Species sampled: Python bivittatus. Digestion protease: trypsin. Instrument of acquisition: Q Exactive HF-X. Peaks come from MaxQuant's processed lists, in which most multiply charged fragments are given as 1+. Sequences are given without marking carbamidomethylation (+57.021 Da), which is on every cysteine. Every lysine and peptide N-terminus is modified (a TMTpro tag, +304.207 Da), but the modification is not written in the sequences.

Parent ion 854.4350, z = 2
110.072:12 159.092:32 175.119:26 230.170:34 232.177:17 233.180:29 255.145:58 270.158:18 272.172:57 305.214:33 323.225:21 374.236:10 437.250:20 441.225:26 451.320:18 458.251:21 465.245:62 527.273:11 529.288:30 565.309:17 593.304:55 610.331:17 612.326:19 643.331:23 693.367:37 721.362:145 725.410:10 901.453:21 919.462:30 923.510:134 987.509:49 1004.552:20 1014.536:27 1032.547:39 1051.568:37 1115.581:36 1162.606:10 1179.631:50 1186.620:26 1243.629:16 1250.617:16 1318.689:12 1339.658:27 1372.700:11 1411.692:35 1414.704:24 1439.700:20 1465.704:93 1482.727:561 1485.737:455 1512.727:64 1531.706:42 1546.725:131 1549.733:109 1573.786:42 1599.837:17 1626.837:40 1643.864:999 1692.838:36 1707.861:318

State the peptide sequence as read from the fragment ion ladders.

The precursor's neutral mass is 1706.855 Da, given m/z 854.4350 and charge 2+.

y ladder (C-terminus first), start = water + proton (19.018):
y1 175.119: +156.101 = R
y2 272.172: +97.053 = P
y3 458.251: +186.079 = W
y4 529.288: +71.037 = A
y(n) 987.509: +458.221 = residues left unassigned
y(n) 1243.629: +256.120 = a mass that would fit Q + Q
The gap from the last y ion to the whole peptide (MH+) is 464.23, which corresponds to C(+57.02) with the terminal +304.21

b series, N-terminal end first, starting from the mass of a proton (1.007):
b1 465.245: +464.238 = C(+57.02) with the terminal +304.21
b2 593.304: +128.059 = Q
b3 721.362: +128.058 = Q
b5 919.462: +198.100 = a gap that fits P + T (order open)
b6 1032.547: +113.085 = L/I
b8 1250.617: +218.070 = a gap that fits A + M(+15.99), or M + S (order open)
The gap from the last b ion to the whole peptide (MH+, less water) is 439.24, which corresponds to residues left unassigned

Given the precursor mass, the b ion at 1032.547 and the y ion at 529.288 break bonds that are 147.03 apart: M(+15.99)

Reading, N- to C-terminus: CQQ[gap 198.100]LM(+15.99)AWPR (unresolved stretches are given as masses). Leu and Ile weigh the same, so both are written L.

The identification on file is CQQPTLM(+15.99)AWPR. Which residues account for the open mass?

Gap 198.100 -> PT (198.100)
Whole peptide: calculated 1706.856 Da, measured 1706.855.

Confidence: 99%
What each peak is:
y1	175.119
y2	272.172
y3	458.251
y4	529.288
y8	987.509
y10	1243.629
b1	465.245
b2	593.304
b3	721.362
b5	919.462
b6	1032.547
b8	1250.617
y2-NH3	255.145
y3-NH3	441.225
y5-CH4SO	612.326
y6-CH4SO	725.410
y8-CH4SO	923.510
y9-CH4SO	1051.568
y10-CH4SO	1179.631
b5-H2O	901.453
b6-H2O	1014.536
b7-CH4SO	1115.581
b8-CH4SO	1186.620
b9-CH4SO	1372.700
a1	437.250
a2	565.309
a3	693.367
a6	1004.552
parent	1707.861
immonium W	159.092
tag ion	305.214